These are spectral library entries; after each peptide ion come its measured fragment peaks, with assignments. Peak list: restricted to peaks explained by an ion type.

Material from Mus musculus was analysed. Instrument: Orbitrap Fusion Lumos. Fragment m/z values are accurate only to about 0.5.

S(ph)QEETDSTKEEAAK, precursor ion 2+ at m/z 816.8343
[129.12, 999] = y1-H2O
[327.10, 984] = b3-H3PO4
[1079.49, 625] = y10
[547.26, 555] = y5
[146.97, 514] = y1
[198.07, 506] = b2-H3PO4
[1208.58, 472] = y11
[863.47, 439] = y8
[768.01, 405] = prec-H3PO4²⁺
[978.44, 405] = y9
[675.37, 350] = y6
[218.10, 338] = y2
[456.18, 316] = b4-H3PO4
[540.22, 258] = y10²⁺
[1337.56, 248] = y12
ID confidence: 99%